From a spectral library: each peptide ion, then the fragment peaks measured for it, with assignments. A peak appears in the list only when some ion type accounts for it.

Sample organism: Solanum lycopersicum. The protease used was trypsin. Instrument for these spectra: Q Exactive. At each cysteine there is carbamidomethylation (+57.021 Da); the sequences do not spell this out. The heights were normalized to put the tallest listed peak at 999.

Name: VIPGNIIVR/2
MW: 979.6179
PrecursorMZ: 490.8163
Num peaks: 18
127.0863 36 internal-PG-CO
155.0812 125 internal-PG
158.0920 32 y1-NH3
175.1192 273 y1
185.1648 593 a2
199.1797 234 internal-II-CO
213.1599 65 b2
227.1757 120 internal-II
269.1250 161 internal-PGN
382.2083 57 internal-IPGN
384.7393 307 y7++
387.2748 108 y3
500.3558 56 y4
614.3984 141 y5
654.3980 40 y6-NH3
671.4201 541 y6
751.4453 42 y7-NH3
768.4728 999 y7
Estimated confidence: very high

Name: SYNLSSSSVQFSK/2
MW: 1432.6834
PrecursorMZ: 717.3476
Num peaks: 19
120.0810 118 imm(F)
129.1022 449 y1-H2O
136.0754 278 imm(Y)
147.1124 91 y1
173.1281 120 internal-LS-CO
200.1398 128 internal-NL-CO
201.1229 151 internal-LS
223.1076 999 a2
228.1351 234 internal-NL
234.1440 94 y2
251.1031 454 b2
278.1134 111 internal-YN
365.1455 294 b3
381.2142 111 y3
509.2723 93 y4
782.4029 129 y7
869.4338 438 y8
956.4667 747 y9
1069.5543 154 y10
Estimated confidence: very high